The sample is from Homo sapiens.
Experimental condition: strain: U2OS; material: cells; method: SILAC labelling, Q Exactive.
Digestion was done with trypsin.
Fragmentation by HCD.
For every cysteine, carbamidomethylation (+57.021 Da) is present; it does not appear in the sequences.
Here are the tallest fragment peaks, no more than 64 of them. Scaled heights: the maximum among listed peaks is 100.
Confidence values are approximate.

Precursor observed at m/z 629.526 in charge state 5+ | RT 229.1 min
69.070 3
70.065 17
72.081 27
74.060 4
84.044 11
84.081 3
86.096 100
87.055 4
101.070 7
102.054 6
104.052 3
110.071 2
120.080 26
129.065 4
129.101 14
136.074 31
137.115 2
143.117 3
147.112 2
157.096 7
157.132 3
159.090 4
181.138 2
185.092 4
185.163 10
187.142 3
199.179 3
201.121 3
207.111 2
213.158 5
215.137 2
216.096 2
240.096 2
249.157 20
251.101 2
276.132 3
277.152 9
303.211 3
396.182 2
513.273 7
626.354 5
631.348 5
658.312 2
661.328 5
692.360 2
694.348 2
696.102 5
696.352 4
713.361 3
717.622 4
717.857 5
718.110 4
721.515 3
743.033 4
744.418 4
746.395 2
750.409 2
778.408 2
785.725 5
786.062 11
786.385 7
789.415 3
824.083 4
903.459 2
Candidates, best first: {"LYSPSQIGAFVLMKM[Oxidation]KETAENYLGHTAK": "low", "LYSPSQIGAFVLM[Oxidation]KMKETAENYLGHTAK": "low"}
These differ only in where the modification sits.
Organism: Homo sapiens
Observed mass: 3142.594 Da
Ion assignments, taking the likeliest candidate: imm(P) 70.07, imm(V) 72.08, y1²⁺ 74.06, imm(E-H2O) 84.04, imm(K-NH3) 84.08, imm(L/I) 86.10, imm(N) 87.06, imm(Q) 101.07, imm(E) 102.05, imm(M) 104.05, imm(H) 110.07, imm(F) 120.08, internal GA 129.07, y1-H2O 129.10, imm(Y) 136.07, y1 147.11, internal SP-CO 157.10, internal SP 185.09, internal VL-CO 185.16, y2-NH3 201.12, internal VL 213.16, internal SQ 216.10, a2 249.16, internal YS 251.10, internal GAF 276.13, b2 277.15, y5 513.27, y6 626.35, b6-H2O 658.31, y19³⁺ 743.03, b21³⁺ 785.73, b21³⁺+i 786.06, b7 789.42, y8 903.46